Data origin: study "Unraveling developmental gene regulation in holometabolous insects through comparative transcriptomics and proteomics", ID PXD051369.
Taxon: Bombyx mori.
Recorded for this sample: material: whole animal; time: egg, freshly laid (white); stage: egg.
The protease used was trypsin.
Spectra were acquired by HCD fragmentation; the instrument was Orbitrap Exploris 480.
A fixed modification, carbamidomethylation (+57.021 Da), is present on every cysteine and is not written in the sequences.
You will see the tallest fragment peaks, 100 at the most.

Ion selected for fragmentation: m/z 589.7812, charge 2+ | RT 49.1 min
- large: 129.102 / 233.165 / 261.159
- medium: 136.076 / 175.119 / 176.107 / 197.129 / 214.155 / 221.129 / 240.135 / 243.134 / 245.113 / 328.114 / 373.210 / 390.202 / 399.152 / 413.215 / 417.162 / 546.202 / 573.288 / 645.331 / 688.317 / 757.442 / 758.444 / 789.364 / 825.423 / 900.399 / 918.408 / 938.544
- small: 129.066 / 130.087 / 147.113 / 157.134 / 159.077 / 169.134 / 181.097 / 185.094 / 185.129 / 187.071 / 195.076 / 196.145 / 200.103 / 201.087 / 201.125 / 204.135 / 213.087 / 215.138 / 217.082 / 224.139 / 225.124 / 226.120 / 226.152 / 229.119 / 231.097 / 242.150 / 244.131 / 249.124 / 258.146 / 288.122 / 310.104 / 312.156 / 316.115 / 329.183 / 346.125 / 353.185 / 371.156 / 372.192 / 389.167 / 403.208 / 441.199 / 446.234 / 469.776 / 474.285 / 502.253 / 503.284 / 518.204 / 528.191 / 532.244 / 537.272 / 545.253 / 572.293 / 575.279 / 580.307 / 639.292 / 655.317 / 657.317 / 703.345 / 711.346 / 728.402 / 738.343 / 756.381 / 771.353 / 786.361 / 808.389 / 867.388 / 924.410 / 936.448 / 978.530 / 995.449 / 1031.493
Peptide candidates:
#1 FLETDAEKPE (prob. 99%)
Molecular formula: C52H79N11O20
Backbone bonds with an ion: 8 of 9
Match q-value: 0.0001
Precursor neutral mass: 1177.548 Da
Order not shown by the fragments: F1-L2
Peak assignments:
- a(2), 233.165
- y(2), 245.113
- b(2), 261.159
- internal-TDA, 288.122
- internal-DAE, 316.115
- internal-ETD-H2O, 328.114
- internal-AEK, 329.183
- internal-ETD, 346.125
- b(3)-H2O, 372.192
- y(3), 373.210
- b(3), 390.202
- internal-ETDA, 417.162
- y(4), 502.253
- y(5), 573.288
- y(6), 688.317
- y(7)-H2O, 771.353
- y(7), 789.364
- y(8)-H2O, 900.399
- y(8), 918.408
- b(9), 1031.493